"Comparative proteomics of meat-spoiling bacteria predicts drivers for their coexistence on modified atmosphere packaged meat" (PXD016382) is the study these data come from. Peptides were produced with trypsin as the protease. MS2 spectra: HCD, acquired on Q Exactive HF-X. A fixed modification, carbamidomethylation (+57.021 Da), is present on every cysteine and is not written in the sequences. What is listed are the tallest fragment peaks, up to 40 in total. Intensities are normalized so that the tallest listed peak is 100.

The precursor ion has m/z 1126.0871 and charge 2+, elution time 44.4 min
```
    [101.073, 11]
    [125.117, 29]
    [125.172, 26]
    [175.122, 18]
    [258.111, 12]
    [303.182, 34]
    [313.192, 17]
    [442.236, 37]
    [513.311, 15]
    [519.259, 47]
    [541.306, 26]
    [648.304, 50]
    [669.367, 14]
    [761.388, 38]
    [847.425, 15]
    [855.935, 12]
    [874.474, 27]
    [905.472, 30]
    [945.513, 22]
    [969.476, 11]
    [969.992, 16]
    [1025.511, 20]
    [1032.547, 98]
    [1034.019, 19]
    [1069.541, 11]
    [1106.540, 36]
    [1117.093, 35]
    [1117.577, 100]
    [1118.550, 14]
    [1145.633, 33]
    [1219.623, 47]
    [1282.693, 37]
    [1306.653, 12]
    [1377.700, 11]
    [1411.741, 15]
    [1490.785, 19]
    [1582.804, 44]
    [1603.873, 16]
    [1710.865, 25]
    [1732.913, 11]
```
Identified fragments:
ion	m/z
y(1)	175.122
y(2)	303.182
y(4)	519.259
y(5)	648.304
y(6)	761.388
y(7)	874.474
y(8)	945.513
y(9)	1032.547
y(10)	1145.633
y(11)	1282.693
y(12)	1411.741
y(14)	1582.804
y(15)	1710.865
y(15)²⁺	855.935
y(16)²⁺	905.472
y(17)²⁺	969.992
y(18)²⁺	1034.019
y(19)²⁺	1069.541
b(3)	313.192
b(4)	442.236
b(5)	541.306
b(6)	669.367
b(9)	969.476
b(10)	1106.540
b(11)	1219.623
b(12)	1306.653
b(13)	1377.700
b(14)	1490.785
b(15)	1603.873
b(16)	1732.913
y(15)-NH3²⁺	847.425
y(18)-NH3²⁺	1025.511
a(5)	513.311
p-NH3²⁺	1117.577
int(QE)	258.111
imm(Q)	101.073
Candidates:
1. LAQEVQGNEHISALIESEQR, 0.99
PTMs: none
Elemental formula: C94H155N29O35
Calculated monoisotopic mass: 2250.1240 Da
Bond coverage: 17 of 19
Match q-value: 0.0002
Protein match: UPF0342 protein BTBSAS_90085 (yheA, A0A1D2L2L8)
Protein's organism: Brochothrix thermosphacta
Measured neutral mass: 2250.160 Da